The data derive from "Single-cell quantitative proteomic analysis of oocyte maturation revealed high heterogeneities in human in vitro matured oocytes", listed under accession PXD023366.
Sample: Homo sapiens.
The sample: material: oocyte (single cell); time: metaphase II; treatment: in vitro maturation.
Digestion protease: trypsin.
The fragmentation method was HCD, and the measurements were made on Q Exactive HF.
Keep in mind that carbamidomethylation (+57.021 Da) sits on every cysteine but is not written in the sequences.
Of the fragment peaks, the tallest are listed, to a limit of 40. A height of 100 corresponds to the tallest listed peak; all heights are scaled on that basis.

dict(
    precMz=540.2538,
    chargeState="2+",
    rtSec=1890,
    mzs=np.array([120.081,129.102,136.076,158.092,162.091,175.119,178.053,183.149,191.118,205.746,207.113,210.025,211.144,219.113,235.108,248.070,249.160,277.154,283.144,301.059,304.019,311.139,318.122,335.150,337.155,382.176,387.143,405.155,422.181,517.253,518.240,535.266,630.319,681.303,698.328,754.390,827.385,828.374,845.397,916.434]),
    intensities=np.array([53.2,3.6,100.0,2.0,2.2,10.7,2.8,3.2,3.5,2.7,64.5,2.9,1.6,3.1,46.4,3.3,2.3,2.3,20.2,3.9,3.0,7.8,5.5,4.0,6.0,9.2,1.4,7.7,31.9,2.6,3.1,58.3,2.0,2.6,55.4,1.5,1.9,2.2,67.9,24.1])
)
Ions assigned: 136.076 imm Y, 845.397 y6, 207.113 a2, 535.266 y4, 698.328 y5, 120.081 imm F, 235.108 b2, 422.181 y3, 916.434 y7, 283.144 int FY-CO, 175.119 y1, 382.176 b3, 311.139 int FY, 405.155 y3-NH3, 318.122 y2-NH3, 335.150 y2, 191.118 int AF-CO, 248.070 int SC, 518.240 y4-NH3, 219.113 int AF, 517.253 y4-H2O, 681.303 y5-NH3, 277.154 int YL, 249.160 int YL-CO, 828.374 y6-NH3, 158.092 y1-NH3, 827.385 y6-H2O
Proposed sequence: YAFYLSCR [almost certain, 99%]
PTMs: only the fixed ones | Molecular formula: C50H70N12O13S | Calculated mass: 1078.4906 Da | Precursor error: +2.3 ppm | Share of listed intensity explained: 94% | Organism: Homo sapiens | Order not fixed by the main ion series: none